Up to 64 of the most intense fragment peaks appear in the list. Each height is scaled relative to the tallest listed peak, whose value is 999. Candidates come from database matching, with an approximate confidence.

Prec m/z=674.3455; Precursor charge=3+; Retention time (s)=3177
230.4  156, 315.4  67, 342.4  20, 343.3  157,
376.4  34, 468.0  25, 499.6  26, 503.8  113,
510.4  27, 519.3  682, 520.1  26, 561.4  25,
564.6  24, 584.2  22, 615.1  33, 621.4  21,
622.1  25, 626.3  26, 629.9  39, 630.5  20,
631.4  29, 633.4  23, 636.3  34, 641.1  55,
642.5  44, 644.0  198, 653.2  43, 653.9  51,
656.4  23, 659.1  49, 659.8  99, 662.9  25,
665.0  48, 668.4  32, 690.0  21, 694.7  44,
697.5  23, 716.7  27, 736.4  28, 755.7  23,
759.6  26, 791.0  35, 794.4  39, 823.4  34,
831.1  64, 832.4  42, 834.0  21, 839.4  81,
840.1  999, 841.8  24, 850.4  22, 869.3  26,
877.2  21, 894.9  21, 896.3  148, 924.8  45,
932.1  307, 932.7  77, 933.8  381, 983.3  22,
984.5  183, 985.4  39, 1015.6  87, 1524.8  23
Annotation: no assignments
ID: none found
Neutral mass: 2020.015 Da

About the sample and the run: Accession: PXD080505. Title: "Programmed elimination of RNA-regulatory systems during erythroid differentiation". The study's record names Homo sapiens and Mus musculus. Conditions of this sample: material: sorted blood reticulocytes; method: TMT multiplexed, SPS-MS3 with FAIMS; fraction: BPRP fraction 11. Digest: trypsin. Fragmentation was carried out by CID. MS2 resolution: low (0.5 m/z tolerance).